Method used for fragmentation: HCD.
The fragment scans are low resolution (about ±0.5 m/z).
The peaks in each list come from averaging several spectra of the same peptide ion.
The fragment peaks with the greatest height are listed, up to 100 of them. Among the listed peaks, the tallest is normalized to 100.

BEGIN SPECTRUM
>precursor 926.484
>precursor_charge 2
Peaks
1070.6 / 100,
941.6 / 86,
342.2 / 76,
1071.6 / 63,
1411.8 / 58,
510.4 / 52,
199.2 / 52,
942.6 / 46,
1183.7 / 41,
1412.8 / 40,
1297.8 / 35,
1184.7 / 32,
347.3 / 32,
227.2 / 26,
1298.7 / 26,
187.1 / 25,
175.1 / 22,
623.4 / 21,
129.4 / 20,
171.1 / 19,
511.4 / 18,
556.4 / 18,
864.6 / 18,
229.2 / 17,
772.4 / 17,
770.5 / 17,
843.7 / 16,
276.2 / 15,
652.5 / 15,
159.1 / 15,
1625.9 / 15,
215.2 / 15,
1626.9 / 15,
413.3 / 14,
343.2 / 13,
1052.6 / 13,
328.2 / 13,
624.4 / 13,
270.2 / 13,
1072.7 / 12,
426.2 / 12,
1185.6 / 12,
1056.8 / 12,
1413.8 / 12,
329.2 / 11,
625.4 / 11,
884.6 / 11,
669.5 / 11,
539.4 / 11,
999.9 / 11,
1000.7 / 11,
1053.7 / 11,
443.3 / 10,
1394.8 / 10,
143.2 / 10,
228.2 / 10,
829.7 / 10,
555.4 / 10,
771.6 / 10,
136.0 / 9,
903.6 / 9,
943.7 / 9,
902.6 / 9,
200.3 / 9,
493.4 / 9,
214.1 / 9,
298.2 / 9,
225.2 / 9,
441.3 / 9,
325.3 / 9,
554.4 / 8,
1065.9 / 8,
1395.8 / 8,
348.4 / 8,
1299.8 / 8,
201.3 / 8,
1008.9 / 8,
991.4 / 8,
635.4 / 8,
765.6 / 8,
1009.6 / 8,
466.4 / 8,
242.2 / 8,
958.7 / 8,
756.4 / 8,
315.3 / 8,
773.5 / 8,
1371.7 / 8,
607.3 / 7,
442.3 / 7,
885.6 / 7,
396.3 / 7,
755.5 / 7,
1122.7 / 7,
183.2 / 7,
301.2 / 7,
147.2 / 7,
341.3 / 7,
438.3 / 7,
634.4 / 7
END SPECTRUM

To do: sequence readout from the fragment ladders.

From precursor m/z 926.484 and charge 2+, the neutral mass comes to 1850.953 Da.

With water plus a proton (19.018) as the starting point, the y ladder from the C-terminus reads:
y1 175.1: +156.1 = R
y2 276.2: +101.1 = T
y3 347.3: +71.1 = A
y4 510.4: +163.1 = Y
y5 623.4: +113.0 = L/I
y6 770.5: +147.1 = F
y7 884.6: +114.1 = N
y8 941.6: +57.0 = G
y9 1070.6: +129.0 = E
y10 1183.7: +113.1 = L/I
y11 1297.8: +114.1 = N
y12 1411.8: +114.0 = N
y14 1625.9: +214.1 = a mass that would fit D + V, or L/I + T
Remaining mass between the last y ion and MH+: 226.1 = a mass that would fit E + P, or L/I + L/I

Here is the b series, read from the N-terminus and starting from a proton (1.007):
b2 227.2: +226.2 = a mass that would fit E + P, or L/I + L/I
b3 342.2: +115.0 = D
b4 441.3: +99.1 = V
b5 555.4: +114.1 = N
b6 669.5: +114.1 = N

Combined: [226.2 Da]DVNNLEGNFLYATR. These steps give only the mass of each gap. Mass does not tell L from I, so L stands for either.

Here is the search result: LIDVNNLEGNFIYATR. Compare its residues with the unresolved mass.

226.2: LI, 226.168 by calculation
Calculated mass 1850.953 Da; observed 1850.953 Da.

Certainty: 0.99
Marked peaks: 175.1 -> y1 | 276.2 -> y2 | 347.3 -> y3 | 510.4 -> y4 | 623.4 -> y5 | 770.5 -> y6 | 884.6 -> y7 | 941.6 -> y8 | 1070.6 -> y9 | 1183.7 -> y10 | 1297.8 -> y11 | 1411.8 -> y12 | 1625.9 -> y14 | 227.2 -> b2 | 342.2 -> b3 | 441.3 -> b4 | 555.4 -> b5 | 669.5 -> b6 | 493.4 -> y4-NH3 | 1052.6 -> y9-H2O | 1394.8 -> y12-NH3 | 652.5 -> b6-NH3 | 765.6 -> b7-NH3 | 199.2 -> a2 | 413.3 -> a4 | 511.4 -> y4 iso1 | 771.6 -> y6 iso1 | 885.6 -> y7 iso1 | 942.6 -> y8 iso1 | 1053.7 -> y9-H2O iso1 | 1071.6 -> y9 iso1 | 1184.7 -> y10 iso1 | 1298.7 -> y11 iso1 | 1395.8 -> y12-NH3 iso1 | 1412.8 -> y12 iso1 | 1626.9 -> y14 iso1